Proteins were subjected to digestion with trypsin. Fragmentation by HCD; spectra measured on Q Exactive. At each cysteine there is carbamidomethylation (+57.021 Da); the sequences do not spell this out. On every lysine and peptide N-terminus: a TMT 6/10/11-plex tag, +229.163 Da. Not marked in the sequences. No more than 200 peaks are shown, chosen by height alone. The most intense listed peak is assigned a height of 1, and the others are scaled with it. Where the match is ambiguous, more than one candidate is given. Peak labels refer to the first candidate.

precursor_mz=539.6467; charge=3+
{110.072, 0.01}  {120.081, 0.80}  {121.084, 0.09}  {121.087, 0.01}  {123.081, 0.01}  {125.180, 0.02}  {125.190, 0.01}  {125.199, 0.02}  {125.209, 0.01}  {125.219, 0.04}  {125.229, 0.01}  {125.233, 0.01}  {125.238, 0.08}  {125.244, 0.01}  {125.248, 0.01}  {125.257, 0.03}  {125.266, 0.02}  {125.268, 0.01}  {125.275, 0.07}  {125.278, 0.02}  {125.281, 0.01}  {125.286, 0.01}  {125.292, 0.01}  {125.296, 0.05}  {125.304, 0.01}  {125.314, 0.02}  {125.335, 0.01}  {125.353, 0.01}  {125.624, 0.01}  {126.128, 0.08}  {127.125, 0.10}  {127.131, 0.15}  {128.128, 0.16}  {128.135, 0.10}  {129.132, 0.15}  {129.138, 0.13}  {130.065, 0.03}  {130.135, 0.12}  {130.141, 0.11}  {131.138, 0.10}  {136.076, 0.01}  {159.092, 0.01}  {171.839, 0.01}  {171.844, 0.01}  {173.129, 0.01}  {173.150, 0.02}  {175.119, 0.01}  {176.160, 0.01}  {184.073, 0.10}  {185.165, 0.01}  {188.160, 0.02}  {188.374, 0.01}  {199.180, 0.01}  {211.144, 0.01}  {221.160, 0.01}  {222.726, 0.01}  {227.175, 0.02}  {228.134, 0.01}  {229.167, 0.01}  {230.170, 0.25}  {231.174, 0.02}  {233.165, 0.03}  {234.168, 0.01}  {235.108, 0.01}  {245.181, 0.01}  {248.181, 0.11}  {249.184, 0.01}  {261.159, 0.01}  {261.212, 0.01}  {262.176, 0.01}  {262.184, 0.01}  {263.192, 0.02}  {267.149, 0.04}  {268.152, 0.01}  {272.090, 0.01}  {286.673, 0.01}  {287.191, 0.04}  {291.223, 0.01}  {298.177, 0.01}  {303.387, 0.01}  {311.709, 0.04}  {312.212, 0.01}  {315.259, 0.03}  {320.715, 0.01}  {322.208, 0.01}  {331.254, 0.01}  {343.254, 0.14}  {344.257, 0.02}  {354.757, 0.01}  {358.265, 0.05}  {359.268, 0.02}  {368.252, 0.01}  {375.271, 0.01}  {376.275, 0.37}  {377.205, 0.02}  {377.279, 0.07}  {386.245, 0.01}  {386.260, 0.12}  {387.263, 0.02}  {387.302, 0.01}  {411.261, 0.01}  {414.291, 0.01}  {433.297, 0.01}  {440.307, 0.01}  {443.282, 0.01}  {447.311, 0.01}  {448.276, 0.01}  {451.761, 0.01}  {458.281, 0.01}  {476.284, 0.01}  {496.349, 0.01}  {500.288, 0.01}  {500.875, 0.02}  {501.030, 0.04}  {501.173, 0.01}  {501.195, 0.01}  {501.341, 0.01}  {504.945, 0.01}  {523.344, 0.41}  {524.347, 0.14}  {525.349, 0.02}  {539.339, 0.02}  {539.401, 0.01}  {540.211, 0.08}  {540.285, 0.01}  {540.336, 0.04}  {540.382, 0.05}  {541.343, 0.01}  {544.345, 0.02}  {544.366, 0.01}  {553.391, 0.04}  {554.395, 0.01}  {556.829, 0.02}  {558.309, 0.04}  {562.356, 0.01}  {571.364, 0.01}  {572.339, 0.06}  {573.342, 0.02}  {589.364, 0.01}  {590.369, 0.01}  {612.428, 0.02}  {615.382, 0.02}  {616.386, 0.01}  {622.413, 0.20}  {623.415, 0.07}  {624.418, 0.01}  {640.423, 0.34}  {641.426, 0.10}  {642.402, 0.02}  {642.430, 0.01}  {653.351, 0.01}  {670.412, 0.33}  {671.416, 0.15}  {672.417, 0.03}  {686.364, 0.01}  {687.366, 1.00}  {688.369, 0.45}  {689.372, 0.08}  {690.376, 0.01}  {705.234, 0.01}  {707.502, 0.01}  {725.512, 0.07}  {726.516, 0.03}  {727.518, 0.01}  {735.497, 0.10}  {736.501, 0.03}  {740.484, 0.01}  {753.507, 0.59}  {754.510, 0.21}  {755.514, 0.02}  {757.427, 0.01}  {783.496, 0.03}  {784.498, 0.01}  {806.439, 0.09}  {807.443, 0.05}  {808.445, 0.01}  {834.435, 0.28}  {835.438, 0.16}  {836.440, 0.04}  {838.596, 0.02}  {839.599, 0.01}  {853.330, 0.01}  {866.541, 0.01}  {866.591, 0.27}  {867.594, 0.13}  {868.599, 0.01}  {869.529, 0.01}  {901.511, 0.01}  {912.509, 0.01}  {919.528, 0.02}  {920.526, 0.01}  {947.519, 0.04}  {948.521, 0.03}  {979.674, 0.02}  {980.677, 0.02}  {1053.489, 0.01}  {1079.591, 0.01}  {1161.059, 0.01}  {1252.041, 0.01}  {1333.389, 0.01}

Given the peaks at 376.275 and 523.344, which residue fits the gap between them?
The match is phenylalanine (F): gap 147.069, residue mass 147.068.

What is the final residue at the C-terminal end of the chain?
K, lysine.

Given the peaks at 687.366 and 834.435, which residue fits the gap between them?
The match is phenylalanine (F): gap 147.069, residue mass 147.068.

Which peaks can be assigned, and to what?
y1 (376.275); y2 (523.344); y2^2 (262.176); y3 (670.412); y4 (783.496); b1 (287.191); b2 (386.260); b3 (572.339); b4 (687.366); b5 (834.435); b6 (947.519); b2-18 (368.252); a2 (358.265); a3 (544.345); a5 (806.439); a6 (919.528); int FI-28 (233.165); int FI (261.159); immonium F (120.081); immonium W (159.092); intact tag (230.170); tag reporter (126.128); tag reporter (127.125); tag reporter (127.131); tag reporter (128.128); tag reporter (128.135); tag reporter (129.132); tag reporter (129.138); tag reporter (130.135); tag reporter (130.141); tag reporter (131.138); immonium F+i (121.084); intact tag+i (231.174); int FI-28+i (234.168); a2+i (359.268); y1+i (377.279); b2+i (387.263); y2+i (524.347); y2+2i (525.349); b3+i (573.342); y3+i (671.416); y3+2i (672.417); b4+i (688.369); b4+2i (689.372); b4+3i (690.376); y4+i (784.498); a5+i (807.443); a5+2i (808.445); b5+i (835.438); b5+2i (836.440); a6+i (920.526); b6+i (948.521)

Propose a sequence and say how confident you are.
{"GVWDFIFFK": "99%"}